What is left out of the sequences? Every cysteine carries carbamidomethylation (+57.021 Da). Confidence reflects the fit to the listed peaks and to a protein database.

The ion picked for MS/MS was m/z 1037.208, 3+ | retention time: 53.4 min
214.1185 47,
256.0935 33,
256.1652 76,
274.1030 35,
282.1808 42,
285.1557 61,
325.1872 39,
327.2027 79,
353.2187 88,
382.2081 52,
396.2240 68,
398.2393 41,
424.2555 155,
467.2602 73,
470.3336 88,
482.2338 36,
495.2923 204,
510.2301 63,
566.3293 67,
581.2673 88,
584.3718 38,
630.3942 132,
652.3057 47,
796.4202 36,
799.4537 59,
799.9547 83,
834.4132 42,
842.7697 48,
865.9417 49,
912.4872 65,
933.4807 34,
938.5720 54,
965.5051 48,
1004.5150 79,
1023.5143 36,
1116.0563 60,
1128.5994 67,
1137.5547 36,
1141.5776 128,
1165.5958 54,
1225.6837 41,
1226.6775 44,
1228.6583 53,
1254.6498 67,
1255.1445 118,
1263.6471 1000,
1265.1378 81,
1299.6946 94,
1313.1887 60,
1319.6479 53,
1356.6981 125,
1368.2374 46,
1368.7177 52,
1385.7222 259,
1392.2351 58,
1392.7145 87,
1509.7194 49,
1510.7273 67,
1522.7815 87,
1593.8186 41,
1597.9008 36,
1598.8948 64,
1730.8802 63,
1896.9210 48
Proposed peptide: LAAAASVPVVNALSDHAHPCQALADLQTIR
Estimated confidence: 0.90
Could also be: none
Modifications: only the fixed ones | Matched intensity: 49% | Cleavages seen: 13 of 29 | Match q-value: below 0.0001 | Protein: Ornithine carbamoyltransferase (argF, Q0RFB0) | Protein's organism: Frankia alni
Assigned peaks:
- 214.1185: int. VN
- 256.1652: b3
- 285.1557: int. VNA
- 327.2027: b4
- 398.2393: b5
- 467.2602: b6-H2O
- 566.3293: b7-H2O
- 630.3942: y5
- 865.9417: y15++
- 1023.5143: y18++
- 1116.0563: y20++
- 1165.5958: y21++
- 1254.6498: y23-H2O++
- 1255.1445: y23-NH3++
- 1263.6471: y23++
- 1313.1887: y24++
- 1356.6981: y25++
- 1385.7222: y12
- 1522.7815: y13
- 1593.8186: y14
- 1730.8802: y15

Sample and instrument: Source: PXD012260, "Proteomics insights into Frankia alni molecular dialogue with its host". The sample originates from Frankia alni ACN14a. Cleaved with trypsin. Tandem mass spectra were obtained on Q Exactive.